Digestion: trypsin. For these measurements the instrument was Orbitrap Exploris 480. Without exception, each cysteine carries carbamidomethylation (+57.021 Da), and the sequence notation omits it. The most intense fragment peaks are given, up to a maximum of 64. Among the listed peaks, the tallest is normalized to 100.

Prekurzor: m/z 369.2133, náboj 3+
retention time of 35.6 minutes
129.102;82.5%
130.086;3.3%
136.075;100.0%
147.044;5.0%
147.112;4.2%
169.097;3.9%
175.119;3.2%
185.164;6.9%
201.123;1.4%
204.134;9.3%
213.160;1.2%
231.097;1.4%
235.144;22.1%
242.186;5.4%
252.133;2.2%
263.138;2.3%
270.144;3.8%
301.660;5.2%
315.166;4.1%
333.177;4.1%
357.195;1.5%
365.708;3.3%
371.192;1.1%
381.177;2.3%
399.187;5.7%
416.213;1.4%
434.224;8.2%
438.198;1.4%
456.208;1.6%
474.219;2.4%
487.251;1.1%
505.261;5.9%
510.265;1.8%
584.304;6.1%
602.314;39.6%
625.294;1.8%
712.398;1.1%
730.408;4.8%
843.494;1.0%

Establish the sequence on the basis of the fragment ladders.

With a charge of 3+, the precursor at m/z 369.2133 amounts to 1104.618 Da as a neutral molecule.

From a start of water plus a proton (19.018), the y ions read from the C-terminal end:
y1 147.112: +128.094 = K
y2 204.134: +57.022 = G
y3 333.177: +129.043 = E
y4 434.224: +101.047 = T
y5 505.261: +71.037 = A
y6 602.314: +97.053 = P
y7 730.408: +128.094 = K
y8 843.494: +113.086 = L/I
Mass difference, last y ion to MH+: 262.13 = a gap that could be V + Y

Sequence with mass gaps: [262.13]LKPATEGK. Read L as L or I.

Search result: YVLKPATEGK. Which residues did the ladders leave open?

262.13: YV, 262.132 by calculation
Peptide mass: 1104.618 Da (calculated).

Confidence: 0.99
Explained peaks: 129.102 is y1-H2O, 130.086 is y1-NH3, 136.075 is imm(Y), 147.112 is y1, 169.097 is int PA, 185.164 is int VL-CO, 204.134 is y2, 213.160 is int VL, 231.097 is int TE, 235.144 is a2, 242.186 is int LK, 252.133 is int PAT-H2O, 263.138 is b2, 270.144 is int PAT, 301.660 is y6^2, 315.166 is y3-H2O, 333.177 is y3, 357.195 is y7-NH3^2, 365.708 is y7^2, 399.187 is int PATE, 416.213 is y4-H2O, 434.224 is y4, 456.208 is int PATEG, 487.251 is y5-H2O, 505.261 is y5, 584.304 is y6-H2O, 602.314 is y6, 712.398 is y7-H2O, 730.408 is y7, 843.494 is y8